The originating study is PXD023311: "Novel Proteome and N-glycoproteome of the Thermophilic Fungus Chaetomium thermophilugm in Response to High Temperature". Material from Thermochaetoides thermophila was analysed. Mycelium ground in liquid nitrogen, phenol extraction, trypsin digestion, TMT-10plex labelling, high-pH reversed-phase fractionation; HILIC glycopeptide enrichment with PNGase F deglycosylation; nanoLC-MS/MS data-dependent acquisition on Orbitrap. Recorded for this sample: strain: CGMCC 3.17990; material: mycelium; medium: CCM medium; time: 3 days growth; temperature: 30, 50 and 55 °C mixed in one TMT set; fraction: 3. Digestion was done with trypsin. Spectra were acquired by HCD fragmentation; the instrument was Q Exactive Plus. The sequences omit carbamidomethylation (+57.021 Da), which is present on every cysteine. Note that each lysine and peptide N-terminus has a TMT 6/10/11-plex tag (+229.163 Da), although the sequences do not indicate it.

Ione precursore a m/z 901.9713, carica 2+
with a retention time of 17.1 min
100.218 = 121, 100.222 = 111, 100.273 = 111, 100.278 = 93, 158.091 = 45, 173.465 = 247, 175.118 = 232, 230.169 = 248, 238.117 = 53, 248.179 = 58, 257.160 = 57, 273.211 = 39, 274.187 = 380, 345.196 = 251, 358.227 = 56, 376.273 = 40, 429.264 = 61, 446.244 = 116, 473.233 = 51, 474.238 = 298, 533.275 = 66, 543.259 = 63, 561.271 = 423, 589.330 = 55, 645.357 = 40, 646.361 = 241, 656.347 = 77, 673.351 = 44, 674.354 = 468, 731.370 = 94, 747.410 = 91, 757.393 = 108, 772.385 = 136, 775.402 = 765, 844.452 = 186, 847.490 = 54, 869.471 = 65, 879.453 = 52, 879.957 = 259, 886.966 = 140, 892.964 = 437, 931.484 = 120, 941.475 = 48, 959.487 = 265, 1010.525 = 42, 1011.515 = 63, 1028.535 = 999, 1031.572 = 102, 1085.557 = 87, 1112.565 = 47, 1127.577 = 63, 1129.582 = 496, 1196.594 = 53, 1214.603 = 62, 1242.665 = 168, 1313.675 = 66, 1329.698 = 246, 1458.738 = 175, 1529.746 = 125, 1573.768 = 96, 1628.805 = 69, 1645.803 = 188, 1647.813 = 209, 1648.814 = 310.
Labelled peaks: 175.118 = y1 | 274.187 = y2 | 589.330 = y5 | 844.452 = y8 | 931.484 = y9 | 1028.535 = y10 | 1129.582 = y11 | 1242.665 = y12 | 1329.698 = y13 | 1458.738 = y14 | 345.196 = b1 | 474.238 = b2 | 561.271 = b3 | 674.354 = b4 | 775.402 = b5 | 959.487 = b7 | 1127.577 = b9 | 1214.603 = b10 | 1313.675 = b11 | 1529.746 = b13 | 1628.805 = b14 | 158.091 = y1-NH3 | 257.160 = y2-NH3 | 473.233 = y4-NH3 | 1010.525 = y10-H2O | 1011.515 = y10-NH3 | 1112.565 = y11-NH3 | 543.259 = b3-H2O | 656.347 = b4-H2O | 757.393 = b5-H2O | 941.475 = b7-H2O | 1196.594 = b10-H2O | 446.244 = a2 | 533.275 = a3 | 646.361 = a4 | 747.410 = a5 | 892.964 = parent-H2O²⁺ | 230.169 = whole tag
ID: DESITPSPASVSEVR (99%)
PTMs: only the fixed ones
Elemental formula: C73[13C]4H128N19[15N]O29
Cleavages seen: 12 of 14
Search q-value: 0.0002
From protein: Phosphatidylserine decarboxylase proenzyme 1, mitochondrial (PSD1, G0SGZ1)
Protein's organism: Chaetomium thermophilum
Measured neutral mass: 1801.928 Da
Stretches of unproven order: P8-A9, S12-E13